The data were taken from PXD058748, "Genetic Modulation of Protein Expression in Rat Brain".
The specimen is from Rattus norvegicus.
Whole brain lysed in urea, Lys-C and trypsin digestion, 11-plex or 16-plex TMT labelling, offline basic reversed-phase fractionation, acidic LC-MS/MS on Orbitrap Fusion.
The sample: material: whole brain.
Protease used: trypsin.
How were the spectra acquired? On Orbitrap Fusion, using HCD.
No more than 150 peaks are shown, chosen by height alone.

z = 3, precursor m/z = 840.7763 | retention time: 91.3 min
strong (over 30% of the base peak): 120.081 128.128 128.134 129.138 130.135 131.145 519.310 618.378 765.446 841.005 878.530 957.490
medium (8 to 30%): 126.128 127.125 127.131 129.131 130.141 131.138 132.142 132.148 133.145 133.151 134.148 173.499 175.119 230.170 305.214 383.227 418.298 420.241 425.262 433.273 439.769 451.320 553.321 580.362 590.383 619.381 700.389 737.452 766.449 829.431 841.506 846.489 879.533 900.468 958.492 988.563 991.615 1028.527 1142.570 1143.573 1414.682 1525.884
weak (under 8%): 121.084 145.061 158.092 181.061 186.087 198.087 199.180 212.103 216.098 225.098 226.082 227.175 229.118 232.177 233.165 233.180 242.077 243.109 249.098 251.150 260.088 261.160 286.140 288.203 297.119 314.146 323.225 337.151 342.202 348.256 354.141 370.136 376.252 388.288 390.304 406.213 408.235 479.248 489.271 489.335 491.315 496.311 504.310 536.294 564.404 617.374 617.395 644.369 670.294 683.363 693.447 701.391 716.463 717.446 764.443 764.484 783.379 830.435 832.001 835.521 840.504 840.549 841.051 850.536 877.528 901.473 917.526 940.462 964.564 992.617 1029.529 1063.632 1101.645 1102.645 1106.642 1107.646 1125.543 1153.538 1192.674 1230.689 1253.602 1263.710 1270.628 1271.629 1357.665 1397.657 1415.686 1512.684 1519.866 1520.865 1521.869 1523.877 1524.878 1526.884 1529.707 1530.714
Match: [TMTpro]-DVVFLIDGSQNAGAEFQHIR
Confidence: confident, 99%
Chemical formula: C106[13C]7H175N29[15N]2O34; Precursor mass error: -0.9 ppm; Intensity explained: 76%; Precursor neutral mass: 2519.307 Da
Annotated peaks: 120.081 (immonium F) | 121.084 (immonium F M+1) | 126.128 (tag reporter) | 127.125 (tag reporter) | 127.131 (tag reporter) | 128.128 (tag reporter) | 128.134 (tag reporter) | 129.131 (tag reporter) | 129.138 (tag reporter) | 130.135 (tag reporter) | 130.141 (tag reporter) | 131.138 (tag reporter) | 131.145 (tag reporter) | 132.142 (tag reporter) | 132.148 (tag reporter) | 133.145 (tag reporter) | 133.151 (tag reporter) | 134.148 (tag reporter) | 145.061 (int GS) | 158.092 (y1-NH3) | 175.119 (y1) | 186.087 (int NA) | 198.087 (int SQ-H2O) | 199.180 (int LI-CO) | 216.098 (int SQ) | 227.175 (int LI) | 229.118 (int ID) | 233.165 (int FL-CO) | 242.077 (int DGS-H2O) | 243.109 (int QN) | 251.150 (int HI) | 260.088 (int DGS) | 261.160 (int FL) | 286.140 (int IDG) | 288.203 (y2) | 305.214 (tag ion) | 314.146 (int QNA) | 342.202 (int LID) | 406.213 (y6-H2O^2) | 408.235 (y3-NH3) | 420.241 (b1) | 425.262 (y3) | 479.248 (y8^2) | 489.271 (int FLID) | 491.315 (a2) | 519.310 (b2) | 536.294 (y4-NH3) | 553.321 (y4) | 590.383 (a3) | 618.378 (b3) | 619.381 (b3 M+1) | 683.363 (y5-NH3) | 700.389 (y5) | 701.391 (y5 M+1) | 737.452 (a4) | 765.446 (b4) | 766.449 (b4 M+1) | 829.431 (y6) | 830.435 (y6 M+1) | 850.536 (a5) | 878.530 (b5) | 879.533 (b5 M+1) | 900.468 (y7) | 901.473 (y7 M+1) | 940.462 (y8-NH3) | 957.490 (y8) | 958.492 (y8 M+1) | 991.615 (b6) | 992.617 (b6 M+1) | 1028.527 (y9) | 1029.529 (y9 M+1) | 1106.642 (b7) | 1107.646 (b7 M+1) | 1125.543 (y10-NH3) | 1142.570 (y10) | 1143.573 (y10 M+1) | 1253.602 (y11-NH3) | 1270.628 (y11) | 1271.629 (y11 M+1) | 1357.665 (y12) | 1397.657 (y13-NH3) | 1414.682 (y13) | 1415.686 (y13 M+1) | 1512.684 (y14-NH3) | 1529.707 (y14) | 1530.714 (y14 M+1)
Likely also present: [TMTpro]-LAEVEAALEK[TMTpro] [z=2] - 451.320 (y1) | 489.335 (b2) | 580.362 (y2) | 693.447 (y3) | 717.446 (b4) | 764.484 (y4) | 835.521 (y5) | 846.489 (b5) | 917.526 (b6) | 964.564 (y6) | 988.563 (b7) | 1063.632 (y7) | 1101.645 (b8) | 1192.674 (y8) | 1230.689 (b9) | 1263.710 (y9)